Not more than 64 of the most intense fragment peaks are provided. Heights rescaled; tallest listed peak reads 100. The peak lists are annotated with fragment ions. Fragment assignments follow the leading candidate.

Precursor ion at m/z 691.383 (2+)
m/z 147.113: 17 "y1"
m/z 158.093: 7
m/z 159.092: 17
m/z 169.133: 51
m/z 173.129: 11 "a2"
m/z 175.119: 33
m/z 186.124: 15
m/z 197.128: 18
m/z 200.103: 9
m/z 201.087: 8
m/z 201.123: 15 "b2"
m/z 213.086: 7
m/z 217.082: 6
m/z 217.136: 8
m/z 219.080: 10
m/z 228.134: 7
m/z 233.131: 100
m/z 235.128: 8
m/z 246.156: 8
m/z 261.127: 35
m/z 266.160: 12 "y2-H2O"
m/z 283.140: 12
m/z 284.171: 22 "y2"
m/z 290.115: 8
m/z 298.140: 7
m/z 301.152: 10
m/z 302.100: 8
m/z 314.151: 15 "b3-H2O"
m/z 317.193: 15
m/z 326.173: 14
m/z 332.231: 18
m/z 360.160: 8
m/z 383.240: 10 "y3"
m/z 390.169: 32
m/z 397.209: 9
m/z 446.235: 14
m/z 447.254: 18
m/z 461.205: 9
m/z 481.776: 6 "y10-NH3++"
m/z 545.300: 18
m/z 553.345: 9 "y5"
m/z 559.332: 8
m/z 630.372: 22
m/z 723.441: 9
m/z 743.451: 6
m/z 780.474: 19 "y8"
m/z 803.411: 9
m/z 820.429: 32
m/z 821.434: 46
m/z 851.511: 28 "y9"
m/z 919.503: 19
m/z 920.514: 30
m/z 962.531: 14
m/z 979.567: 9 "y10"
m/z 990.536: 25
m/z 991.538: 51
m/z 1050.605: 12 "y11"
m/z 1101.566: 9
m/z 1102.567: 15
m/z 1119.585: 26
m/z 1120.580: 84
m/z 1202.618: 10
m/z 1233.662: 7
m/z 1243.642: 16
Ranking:
1. ISMAQAGGIGIVHK (prob. 0.99)
Molecular formula: C60H104N18O17S | Calculated monoisotopic mass: 1380.7548 Da | Share of listed intensity explained: 16% | Bonds covered: 9 of 13 | Source protein: Inosine-5'-monophosphate dehydrogenase (guaB, Q1LND2) | Residues: 58-71 | Specificity: one end was not made by the enzyme

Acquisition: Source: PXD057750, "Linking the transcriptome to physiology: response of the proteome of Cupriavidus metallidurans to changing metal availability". Origin (species): Cupriavidus metallidurans CH34. Experimental condition: medium: Tris-buffered mineral salt medium with sodium gluconate. The proteins were cleaved with trypsin. Fragmentation was carried out by HCD, with Orbitrap Exploris 480 as the instrument.